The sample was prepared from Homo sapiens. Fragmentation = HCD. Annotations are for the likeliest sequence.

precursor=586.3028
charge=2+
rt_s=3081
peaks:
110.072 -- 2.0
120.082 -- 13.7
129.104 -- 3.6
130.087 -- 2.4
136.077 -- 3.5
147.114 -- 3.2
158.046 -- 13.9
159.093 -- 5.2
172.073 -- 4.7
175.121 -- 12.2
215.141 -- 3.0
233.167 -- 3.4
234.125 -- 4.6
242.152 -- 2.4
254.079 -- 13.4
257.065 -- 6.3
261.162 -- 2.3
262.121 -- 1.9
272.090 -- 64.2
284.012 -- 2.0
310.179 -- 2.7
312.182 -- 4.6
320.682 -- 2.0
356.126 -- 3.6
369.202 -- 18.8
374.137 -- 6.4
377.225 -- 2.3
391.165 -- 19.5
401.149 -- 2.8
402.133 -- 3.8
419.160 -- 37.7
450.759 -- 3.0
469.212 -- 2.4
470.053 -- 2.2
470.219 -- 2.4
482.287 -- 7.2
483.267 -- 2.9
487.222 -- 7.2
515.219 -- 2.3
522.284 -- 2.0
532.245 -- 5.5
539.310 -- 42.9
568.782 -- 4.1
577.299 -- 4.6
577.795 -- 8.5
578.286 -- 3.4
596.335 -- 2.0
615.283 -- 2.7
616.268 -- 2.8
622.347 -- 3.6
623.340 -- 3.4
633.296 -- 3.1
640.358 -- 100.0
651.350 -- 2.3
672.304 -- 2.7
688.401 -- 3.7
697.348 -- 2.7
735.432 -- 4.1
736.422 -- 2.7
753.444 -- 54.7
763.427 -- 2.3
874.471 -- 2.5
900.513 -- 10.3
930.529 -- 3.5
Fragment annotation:
y1 +R 175.121
y2 +H 312.182
y3 +G 369.202
y4 +L 482.287
y5 +G 539.310
y6 +T 640.358
y6^2 320.682
y7 +L 753.444
y7^2 377.225
y8 +F 900.513
y8^2 450.759
y5-NH3 522.284
y6-H2O 622.347
y7-H2O 735.432
y7-NH3 736.422
p-H2O^2 577.299
p-NH3^2 577.795
GN internal 172.073
LT internal 215.141
FL-CO internal 233.167
NF-CO internal 234.125
FL internal 261.162
NF internal 262.121
imm(H) 110.072
imm(F) 120.082
Peptide call: [+43.0058]-GGNFLTGLGHR, 90%
Modifications: carbamylation on the N-terminus | Chemical formula: C50H78N18O15 | Calculated monoisotopic mass: 1170.5894 Da | Backbone bonds with an ion: 8 of 10 | Taxon: Homo sapiens | Precursor neutral mass: 1170.591 Da | Order not fixed by the main ion series: G1-N3